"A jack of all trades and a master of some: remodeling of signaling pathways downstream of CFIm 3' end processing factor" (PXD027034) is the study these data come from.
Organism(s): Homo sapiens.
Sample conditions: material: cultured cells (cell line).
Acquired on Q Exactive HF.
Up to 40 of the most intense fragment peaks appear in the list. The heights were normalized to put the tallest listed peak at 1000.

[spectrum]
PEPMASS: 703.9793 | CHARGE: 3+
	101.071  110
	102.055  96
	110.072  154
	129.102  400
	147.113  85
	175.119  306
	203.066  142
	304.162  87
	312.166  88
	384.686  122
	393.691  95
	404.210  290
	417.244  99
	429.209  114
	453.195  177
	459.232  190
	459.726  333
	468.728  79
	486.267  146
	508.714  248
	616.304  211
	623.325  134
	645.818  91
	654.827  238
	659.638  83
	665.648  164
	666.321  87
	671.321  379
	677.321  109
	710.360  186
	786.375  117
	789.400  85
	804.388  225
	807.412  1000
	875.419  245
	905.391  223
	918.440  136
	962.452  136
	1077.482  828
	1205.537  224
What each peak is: 175.119 is y1, 304.162 is y2, 417.244 is y3, 905.391 is y7, 453.195 is y7^2, 616.304 is b6, 804.388 is b8, 875.419 is b9, 962.452 is b10, 1077.482 is b11, 1205.537 is b12, 486.267 is y4-H3PO4, 623.325 is y5-H3PO4, 312.166 is y5-H3PO4^2, 710.360 is y6-H3PO4, 807.412 is y7-H3PO4, 404.210 is y7-H3PO4^2, 508.714 is y8-NH3^2, 786.375 is b8-H2O, 393.691 is b8-H2O^2, 429.209 is b9-H2O^2, 671.321 is prec-H3PO4^3, 203.066 is internal SD, 101.071 is imm. Q, 102.055 is imm. E, 110.072 is imm. H
ID: SGRESVSTASDQPSHS[Phospho]LER (very high, 99%)
Modifications: phosphorylation on S16
Formula: C80H133N28O37P
Calculated monoisotopic mass: 2108.9124 Da
Precursor mass error: +1.7 ppm
Matched intensity: 73%
Bonds covered: 9 of 18
Protein's organism: Homo sapiens
Precursor neutral mass: 2108.916 Da
Residues the ladder does not order: S1-V6, S7-T8, P13-S16